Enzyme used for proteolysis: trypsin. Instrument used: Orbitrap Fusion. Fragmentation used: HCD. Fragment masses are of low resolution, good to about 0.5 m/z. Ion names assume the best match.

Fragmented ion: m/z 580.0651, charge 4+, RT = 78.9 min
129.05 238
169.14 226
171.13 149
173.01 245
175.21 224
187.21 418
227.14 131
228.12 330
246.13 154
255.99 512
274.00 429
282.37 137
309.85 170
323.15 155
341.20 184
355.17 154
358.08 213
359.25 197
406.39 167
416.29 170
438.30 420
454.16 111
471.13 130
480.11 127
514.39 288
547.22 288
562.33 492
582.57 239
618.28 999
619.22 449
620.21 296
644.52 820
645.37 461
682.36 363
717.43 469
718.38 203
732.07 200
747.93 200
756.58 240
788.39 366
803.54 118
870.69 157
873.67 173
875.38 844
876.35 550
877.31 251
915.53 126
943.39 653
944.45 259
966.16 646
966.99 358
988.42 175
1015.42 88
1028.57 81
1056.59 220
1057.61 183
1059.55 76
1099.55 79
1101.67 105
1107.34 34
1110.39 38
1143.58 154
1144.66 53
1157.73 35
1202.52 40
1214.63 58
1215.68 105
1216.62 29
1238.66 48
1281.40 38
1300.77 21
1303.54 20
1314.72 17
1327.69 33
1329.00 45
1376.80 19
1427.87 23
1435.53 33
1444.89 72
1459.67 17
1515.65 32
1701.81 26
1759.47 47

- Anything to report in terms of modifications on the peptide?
  No modifications to list.

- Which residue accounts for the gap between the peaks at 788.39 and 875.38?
  The peaks are 86.99 apart, matching serine (S) with residue mass 87.03.

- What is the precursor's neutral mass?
  Neutral mass: 2316.231 Da; formula: (m/z − 1.00728) × 4.

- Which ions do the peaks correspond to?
  175.21 y1 | 416.29 y3 | 618.28 y5 | 309.85 y5^2 | 717.43 y6 | 788.39 y7 | 875.38 y8 | 438.30 y8^2 | 988.42 y9 | 582.57 y16^3 | 966.16 y18^2 | 644.52 y18^3 | 682.36 y19^3 | 173.01 b2 | 274.00 b3 | 1015.42 b20^2 | 255.99 b3-H2O | 246.13 a3 | 1101.67 y10 or y21^2 | 619.22 y5 isotope | 718.38 y6 isotope | 876.35 y8 isotope

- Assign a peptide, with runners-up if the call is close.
    DGTIGEDTIRASLISAVSDKLR | 0.99

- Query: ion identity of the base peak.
  Peak at m/z 618.28, assigned y5: the last 5 residues (SDKLR), charge 1+.

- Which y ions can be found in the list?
  y1, y3, y5, y6, y7, y8, y9, y16, y18 and y19.

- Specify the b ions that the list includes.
  b2, b3 and b20.

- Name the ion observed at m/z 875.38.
  m/z 875.38 is due to y8, that is, the last 8 residues (SAVSDKLR), charge 1+.